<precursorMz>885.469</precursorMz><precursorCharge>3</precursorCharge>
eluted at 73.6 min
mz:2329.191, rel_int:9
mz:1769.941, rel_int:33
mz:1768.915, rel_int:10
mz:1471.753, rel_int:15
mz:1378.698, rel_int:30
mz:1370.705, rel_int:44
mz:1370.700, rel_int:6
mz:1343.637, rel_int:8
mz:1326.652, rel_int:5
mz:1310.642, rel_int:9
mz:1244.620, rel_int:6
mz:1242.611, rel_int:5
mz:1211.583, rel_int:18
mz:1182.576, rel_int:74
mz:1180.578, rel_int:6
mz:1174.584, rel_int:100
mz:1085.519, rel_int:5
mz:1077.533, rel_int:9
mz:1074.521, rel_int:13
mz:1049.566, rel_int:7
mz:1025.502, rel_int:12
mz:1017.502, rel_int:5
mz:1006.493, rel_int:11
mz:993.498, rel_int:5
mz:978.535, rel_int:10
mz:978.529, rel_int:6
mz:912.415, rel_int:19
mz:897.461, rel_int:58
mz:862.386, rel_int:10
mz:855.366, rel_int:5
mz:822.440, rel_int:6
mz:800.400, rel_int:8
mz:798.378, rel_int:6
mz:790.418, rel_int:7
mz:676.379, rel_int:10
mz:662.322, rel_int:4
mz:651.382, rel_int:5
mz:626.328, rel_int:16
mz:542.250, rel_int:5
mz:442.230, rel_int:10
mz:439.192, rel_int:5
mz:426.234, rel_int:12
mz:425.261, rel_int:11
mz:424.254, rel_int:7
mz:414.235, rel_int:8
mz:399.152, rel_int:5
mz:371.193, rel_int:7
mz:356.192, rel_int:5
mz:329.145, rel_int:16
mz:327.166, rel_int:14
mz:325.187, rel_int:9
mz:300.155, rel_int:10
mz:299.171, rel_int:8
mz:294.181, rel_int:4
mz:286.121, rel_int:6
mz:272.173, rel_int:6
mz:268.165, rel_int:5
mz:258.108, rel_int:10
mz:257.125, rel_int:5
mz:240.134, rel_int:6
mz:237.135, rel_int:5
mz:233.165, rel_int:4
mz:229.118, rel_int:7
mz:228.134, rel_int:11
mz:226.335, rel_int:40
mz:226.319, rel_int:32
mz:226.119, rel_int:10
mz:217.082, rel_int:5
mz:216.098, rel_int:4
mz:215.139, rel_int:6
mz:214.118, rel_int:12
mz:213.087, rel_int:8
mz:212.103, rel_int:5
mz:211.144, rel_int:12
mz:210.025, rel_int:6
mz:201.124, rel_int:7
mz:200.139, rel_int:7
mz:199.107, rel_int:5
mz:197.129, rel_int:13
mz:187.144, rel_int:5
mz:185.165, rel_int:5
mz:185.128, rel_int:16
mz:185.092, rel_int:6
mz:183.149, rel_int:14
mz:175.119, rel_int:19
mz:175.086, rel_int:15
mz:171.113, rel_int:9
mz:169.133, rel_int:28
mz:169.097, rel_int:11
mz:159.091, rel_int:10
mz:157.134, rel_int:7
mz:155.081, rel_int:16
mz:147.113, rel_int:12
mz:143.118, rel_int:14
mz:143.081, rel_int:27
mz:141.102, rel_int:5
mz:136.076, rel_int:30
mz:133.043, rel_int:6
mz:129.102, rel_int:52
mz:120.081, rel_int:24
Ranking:
#1 AVQGGAAAPVVGAVQPVPGMPPMTQAPR | confident, 99%
Elemental formula: C116H192N34O33S2 | Theoretical neutral mass: 2653.3832 Da | Share of listed intensity explained: 25% | Bonds covered: 14 of 27 | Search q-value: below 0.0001
Fragment annotation: 1182.576 y11, 897.461 y8, 1378.698 y13, 175.119 y1, 626.328 b8, 143.118 a2, 228.134 int VGA, 978.535 b12, 171.113 b2, 325.187 int VQP, 800.400 y7, 299.171 b3, 1049.566 b13, 424.254 int VQPV, 272.173 y2, 286.121 int PGM, 240.134 int AAP, 822.440 b10, 268.165 int APV, 356.192 b4, 1085.519 y10, 257.125 int GGAA, 294.181 int PVP
Probable second peptide in the scan: AAADLMAYC[+57.0215]EAHAKEDPLLTPVPASENPFREK (4+, m/z 886.18): 143.081 b2, 147.113 y1, 214.118 b3, 329.145 b4, 442.230 b5, 676.379 y5, 790.418 y6, 1006.493 y8, 1077.533 y9, 1174.584 y10, 1370.705 y12, 1471.753 y13

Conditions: The sample originates from Rattus norvegicus. Experimental condition: strain: Brown Norway; material: visual cortex; treatment: orchiectomy. For digestion, trypsin was used. Instrument for these spectra: Orbitrap Exploris 480.